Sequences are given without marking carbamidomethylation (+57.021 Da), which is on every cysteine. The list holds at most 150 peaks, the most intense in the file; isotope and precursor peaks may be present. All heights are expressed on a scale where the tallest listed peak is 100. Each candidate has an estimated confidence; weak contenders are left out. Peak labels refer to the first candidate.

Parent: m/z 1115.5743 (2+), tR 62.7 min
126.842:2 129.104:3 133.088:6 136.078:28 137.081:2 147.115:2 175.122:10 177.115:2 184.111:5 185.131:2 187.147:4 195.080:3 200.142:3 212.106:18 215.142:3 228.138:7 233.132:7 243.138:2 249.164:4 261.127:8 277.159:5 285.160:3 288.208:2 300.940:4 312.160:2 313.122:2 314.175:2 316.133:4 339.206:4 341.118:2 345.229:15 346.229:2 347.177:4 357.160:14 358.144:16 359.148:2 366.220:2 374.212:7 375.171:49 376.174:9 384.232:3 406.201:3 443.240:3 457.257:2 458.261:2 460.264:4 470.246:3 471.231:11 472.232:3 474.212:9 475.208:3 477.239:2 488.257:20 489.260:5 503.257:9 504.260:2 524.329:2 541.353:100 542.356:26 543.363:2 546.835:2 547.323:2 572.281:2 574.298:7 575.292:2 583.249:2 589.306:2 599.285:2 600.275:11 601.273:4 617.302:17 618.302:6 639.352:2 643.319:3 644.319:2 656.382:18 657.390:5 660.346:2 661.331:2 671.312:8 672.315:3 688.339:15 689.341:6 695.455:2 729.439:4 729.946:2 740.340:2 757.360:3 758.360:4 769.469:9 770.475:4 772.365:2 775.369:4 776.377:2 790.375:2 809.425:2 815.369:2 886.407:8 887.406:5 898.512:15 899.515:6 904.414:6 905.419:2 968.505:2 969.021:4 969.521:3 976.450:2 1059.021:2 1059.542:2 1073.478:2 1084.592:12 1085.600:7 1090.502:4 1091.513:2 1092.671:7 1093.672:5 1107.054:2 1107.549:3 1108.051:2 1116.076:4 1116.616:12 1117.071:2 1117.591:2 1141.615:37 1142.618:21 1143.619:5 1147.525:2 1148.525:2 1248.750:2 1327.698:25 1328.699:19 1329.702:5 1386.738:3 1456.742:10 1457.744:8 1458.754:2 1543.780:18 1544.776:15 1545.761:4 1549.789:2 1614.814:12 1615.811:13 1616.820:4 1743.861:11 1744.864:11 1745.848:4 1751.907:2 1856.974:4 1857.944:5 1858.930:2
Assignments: immonium Y 136.078, immonium Y M+1 137.081, y1 175.122, a2 184.111, b2-NH3 195.080, b2 212.106, int. LE-CO 215.142, int. PY-CO 233.132, int. LE 243.138, int. YL-CO 249.164, int. PY 261.127, int. YL 277.159, y2 288.208, int. DPV 312.160, int. LEA 314.175, int. EW 316.133, y3 345.229, a3 347.177, b3-H2O 357.160, b3-NH3 358.144, b3-NH3 M+1 359.148, int. PYL 374.212, b3 375.171, b3 M+1 376.174, int. YLE 406.201, a4 460.264, b4-H2O 470.246, b4-NH3 471.231, b4-NH3 M+1 472.232, int. YLEA 477.239, b4 488.257, b4 M+1 489.260, int. PYLE 503.257, int. PYLE M+1 504.260, y5-NH3 524.329, y5 541.353, y5 M+1 542.356, y5 M+2 543.363, int. PYLEA 574.298, a5 589.306, b5-H2O 599.285, b5-NH3 600.275, b5-NH3 M+1 601.273, b5 617.302, b5 M+1 618.302, y6-NH3 639.352, y6 656.382, y6 M+1 657.390, a6 660.346, int. PYLEAS 661.331, b6-NH3 671.312, b6-NH3 M+1 672.315, b6 688.339, b6 M+1 689.341, b7-H2O 757.360, y7 769.469, y7 M+1 770.475, b7 775.369, b7 M+1 776.377, b8-H2O 886.407, b8-H2O M+1 887.406, b8 904.414, b8 M+1 905.419, b9-NH3 1073.478, b9 1090.502, b9 M+1 1091.513, parent-NH3++ 1107.054, parent-NH3++ M+1 1107.549, parent-NH3++ M+2 1108.051, b10 1147.525, b10 M+1 1148.525
Putative peptide: NPYLEASEWGWQIDPVGLR (prob. 0.99)
Modified residues: none | Molecular formula: C103H148N26O30 | Precursor mass error: +21.8 ppm | Organism: Brochothrix thermosphacta | Observed mass: 2229.134 Da | Termini: one end was not made by the enzyme

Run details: enzyme=trypsin. The fragmentation method was HCD, and the measurements were made on Q Exactive HF-X.